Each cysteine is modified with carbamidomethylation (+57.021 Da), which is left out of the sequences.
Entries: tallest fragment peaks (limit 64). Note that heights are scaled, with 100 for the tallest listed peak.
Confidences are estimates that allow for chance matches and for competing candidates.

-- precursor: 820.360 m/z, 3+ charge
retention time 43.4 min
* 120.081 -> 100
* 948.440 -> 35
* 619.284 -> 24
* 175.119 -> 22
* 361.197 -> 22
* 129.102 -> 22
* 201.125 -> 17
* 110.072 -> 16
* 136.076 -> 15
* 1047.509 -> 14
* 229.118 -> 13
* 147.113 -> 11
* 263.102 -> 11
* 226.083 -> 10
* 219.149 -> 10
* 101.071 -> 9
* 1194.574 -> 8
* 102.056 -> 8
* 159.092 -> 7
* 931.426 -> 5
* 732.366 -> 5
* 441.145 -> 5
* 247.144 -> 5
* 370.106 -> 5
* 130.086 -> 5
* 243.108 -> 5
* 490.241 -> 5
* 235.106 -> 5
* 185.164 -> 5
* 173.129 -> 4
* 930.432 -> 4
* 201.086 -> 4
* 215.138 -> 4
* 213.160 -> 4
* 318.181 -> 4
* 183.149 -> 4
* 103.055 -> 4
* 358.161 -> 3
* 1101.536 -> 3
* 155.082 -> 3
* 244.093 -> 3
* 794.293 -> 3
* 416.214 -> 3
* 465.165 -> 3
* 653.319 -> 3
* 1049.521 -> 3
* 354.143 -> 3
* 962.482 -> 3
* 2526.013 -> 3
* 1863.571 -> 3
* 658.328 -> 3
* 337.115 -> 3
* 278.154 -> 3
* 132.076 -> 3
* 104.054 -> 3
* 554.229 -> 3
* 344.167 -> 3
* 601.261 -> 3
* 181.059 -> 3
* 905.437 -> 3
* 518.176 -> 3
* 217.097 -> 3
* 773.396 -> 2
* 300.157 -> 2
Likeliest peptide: FDSDAEEVENQFVESIEEWR picked at isotope +1 (very likely, 85%)
Formula: C107H152N26O41
Share of listed intensity explained: 67%
Protein: 1-acylglycerol-3-phosphate O-acyltransferase ABHD5 (ABHD5, Q8WTS1)
Protein positions: 120-139
Precursor neutral mass: 2458.058 Da (M+1 peak)
Order not fixed by the main ion series: F1-D2, S3-D4, A5-Q11, E14-S15
Fragment matches: imm Q = 101.071, imm E = 102.056, imm F = 120.081, imm W = 159.092, SI-CO internal = 173.129, y(1) = 175.119, AE internal = 201.086, SI internal = 201.125, FV-CO internal = 219.149, EN-H2O internal = 226.083, EV internal = 229.118, a(2) = 235.106, NQ internal = 243.108, EN internal = 244.093, FV internal = 247.144, b(2) = 263.102, y(2)-NH3 = 344.167, EEV internal = 358.161, y(2) = 361.197, b(4) = 465.165, y(3) = 490.241, y(4) = 619.284, y(5) = 732.366, y(7)-H2O = 930.432, y(7) = 948.440, y(8) = 1047.509, y(9) = 1194.574

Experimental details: Organism: Homo sapiens. Tissue proteomics of breast adenocarcinoma biopsies was used to assess the functional state of cancer-associated fibroblasts by comparing tissue profiles with reference proteomes of primary mammary fibroblasts (quiescent, TGFβ- or IL-1β-treated) and a carcinoma cell line. This dataset holds the tumor-near tissue sections from three patients, cytoplasmic fractions, with repeat runs. Conditions of this sample: material: tumor-near breast tissue section; clinical group: breast adenocarcinoma; method: label-free LC-MS/MS, Q Exactive. The proteins underwent trypsin digestion. These are HCD spectra.